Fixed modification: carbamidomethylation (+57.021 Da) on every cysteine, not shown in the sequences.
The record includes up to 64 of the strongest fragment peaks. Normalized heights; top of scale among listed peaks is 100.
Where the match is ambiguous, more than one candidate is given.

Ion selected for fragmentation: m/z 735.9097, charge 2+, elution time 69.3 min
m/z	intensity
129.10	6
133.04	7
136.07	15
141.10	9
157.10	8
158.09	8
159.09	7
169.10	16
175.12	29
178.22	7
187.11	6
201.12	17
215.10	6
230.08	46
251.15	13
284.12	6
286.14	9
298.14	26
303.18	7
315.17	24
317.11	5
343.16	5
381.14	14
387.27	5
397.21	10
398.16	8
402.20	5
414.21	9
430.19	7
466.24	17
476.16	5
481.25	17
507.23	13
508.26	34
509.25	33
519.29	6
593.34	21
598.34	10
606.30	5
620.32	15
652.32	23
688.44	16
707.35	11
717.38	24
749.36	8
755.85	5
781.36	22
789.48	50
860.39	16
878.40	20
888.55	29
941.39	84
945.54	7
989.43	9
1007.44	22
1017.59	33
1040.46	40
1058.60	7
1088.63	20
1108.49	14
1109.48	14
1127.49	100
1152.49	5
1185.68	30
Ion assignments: 789.48 y7, 1017.59 y9, 1185.68 y11, 175.12 y1, 888.55 y8, 298.14 EPA internal, 593.34 y11^2, 1088.63 y10, 688.44 y6, 397.21 PAEV internal, 286.14 b3, 158.09 y1-NH3, 157.10 b2, 129.10 a2, 387.27 y3
First choice: VGEPAEVTTTVLVR
Est. probability: 99%
Chemical formula: C64H111N17O22 | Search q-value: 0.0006 | Species: Homo sapiens | Termini: one end was not made by the enzyme

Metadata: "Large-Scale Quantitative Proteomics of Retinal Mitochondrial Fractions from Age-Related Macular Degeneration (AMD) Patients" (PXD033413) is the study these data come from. organism=Homo sapiens. The proteins were cleaved with trypsin. MS used: Orbitrap Fusion Lumos.